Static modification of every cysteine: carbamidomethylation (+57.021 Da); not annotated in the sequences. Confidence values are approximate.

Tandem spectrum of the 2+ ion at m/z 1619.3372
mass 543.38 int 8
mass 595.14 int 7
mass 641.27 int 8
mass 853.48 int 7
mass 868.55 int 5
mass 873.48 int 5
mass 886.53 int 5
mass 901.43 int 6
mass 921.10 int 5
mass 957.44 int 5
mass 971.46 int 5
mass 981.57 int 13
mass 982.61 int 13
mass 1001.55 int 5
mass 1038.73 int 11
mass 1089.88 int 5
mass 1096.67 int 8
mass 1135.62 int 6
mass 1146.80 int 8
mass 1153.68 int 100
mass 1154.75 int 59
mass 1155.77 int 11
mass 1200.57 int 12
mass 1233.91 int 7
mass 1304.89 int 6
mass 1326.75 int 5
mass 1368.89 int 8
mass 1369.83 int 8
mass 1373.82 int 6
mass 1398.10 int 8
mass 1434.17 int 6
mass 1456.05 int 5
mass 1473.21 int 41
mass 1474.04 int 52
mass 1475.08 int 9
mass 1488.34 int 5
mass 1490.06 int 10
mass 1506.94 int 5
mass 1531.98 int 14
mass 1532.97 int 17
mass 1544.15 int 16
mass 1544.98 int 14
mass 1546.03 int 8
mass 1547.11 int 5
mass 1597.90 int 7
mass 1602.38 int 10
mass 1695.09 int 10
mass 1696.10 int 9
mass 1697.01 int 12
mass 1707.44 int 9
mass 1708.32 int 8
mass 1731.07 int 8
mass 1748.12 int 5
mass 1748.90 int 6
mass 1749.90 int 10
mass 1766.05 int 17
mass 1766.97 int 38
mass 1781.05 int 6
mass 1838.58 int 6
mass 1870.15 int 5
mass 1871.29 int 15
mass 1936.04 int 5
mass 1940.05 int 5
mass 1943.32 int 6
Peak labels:
1146.80: y(10)
1233.91: y(11) +S
1304.89: y(12) +A
1473.21: y(14) +PA
1544.15: y(15) +A
1870.15: y(17) +YY
971.46: y(18)²⁺ +A
641.27: b(7)
868.55: b(9) +NL
981.57: b(10) +L
1038.73: b(11) +G
1153.68: b(12) +N[Deamidated]
1368.89: b(15) +GSA
1531.98: b(16) +Y
1695.09: b(17) +Y
1766.05: b(18) +A
1398.10: b(28)²⁺
1456.05: y(14)-NH3
1135.62: b(12)-H2O
1748.12: b(18)-H2O
1154.75: b(12)+i
1369.83: b(15)+i
1544.98: y(15)+i
1696.10: b(17)+i
Proposed peptide: KGGGEIVNLLGN[Deamidated]GSAYYAPAASLTEMVEAILK (confidence 0.98)
Modifications: deamidation on N12
Explained intensity: 50%
Bonds covered: 14 of 31
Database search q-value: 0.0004
Source protein: Malate dehydrogenase (mdh, P49814)
Organism: Bacillus subtilis
Neutral mass: 3236.660 Da

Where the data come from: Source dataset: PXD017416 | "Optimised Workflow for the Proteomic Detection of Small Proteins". The sample material stems from Bacillus subtilis subsp. subtilis str. 168. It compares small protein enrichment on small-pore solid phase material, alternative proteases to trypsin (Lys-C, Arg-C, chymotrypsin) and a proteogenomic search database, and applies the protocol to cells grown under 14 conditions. Conditions of this sample: strain: 168 trp+; material: cells; extract: trypsin digest; method: LTQ Orbitrap Elite, CID. Digest: trypsin. Fragmentation by CID. Fragments were measured at unit resolution, so match them within 0.5 m/z.